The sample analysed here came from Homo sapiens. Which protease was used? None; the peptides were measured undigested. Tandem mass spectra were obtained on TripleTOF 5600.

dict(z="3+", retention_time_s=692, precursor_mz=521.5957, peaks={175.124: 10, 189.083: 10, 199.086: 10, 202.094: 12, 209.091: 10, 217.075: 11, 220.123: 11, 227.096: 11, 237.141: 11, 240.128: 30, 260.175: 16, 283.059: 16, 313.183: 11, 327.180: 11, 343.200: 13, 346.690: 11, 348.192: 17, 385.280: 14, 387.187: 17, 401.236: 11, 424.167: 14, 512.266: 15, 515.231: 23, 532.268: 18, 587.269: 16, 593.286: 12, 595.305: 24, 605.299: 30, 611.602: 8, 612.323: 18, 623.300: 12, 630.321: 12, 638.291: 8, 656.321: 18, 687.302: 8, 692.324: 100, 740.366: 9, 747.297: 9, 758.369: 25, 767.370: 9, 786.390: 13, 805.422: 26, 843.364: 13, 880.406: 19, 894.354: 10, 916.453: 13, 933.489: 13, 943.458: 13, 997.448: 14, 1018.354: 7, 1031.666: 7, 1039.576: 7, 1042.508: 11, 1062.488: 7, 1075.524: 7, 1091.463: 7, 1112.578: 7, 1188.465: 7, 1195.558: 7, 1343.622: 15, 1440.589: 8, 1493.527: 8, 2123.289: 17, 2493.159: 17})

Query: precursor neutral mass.
The calculation (m/z − 1.00728) × 3 returns 1561.765 Da.

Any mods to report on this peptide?
No reportable modification.

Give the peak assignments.
  348.192 y3 +KSN
  605.299 y5 +EQ
  692.324 y6 +S
  805.422 y7 +I
  933.489 y8 +Q
  1075.524 y10 +AA
  387.187 b4
  630.321 b7 +TAA
  758.369 b8 +Q
  587.269 y5-18
  916.453 y8-17
  612.323 b7-18
  740.366 b8-18

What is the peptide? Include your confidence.
TAVDTAAQISEQKSN
Match confidence: near certain, 99%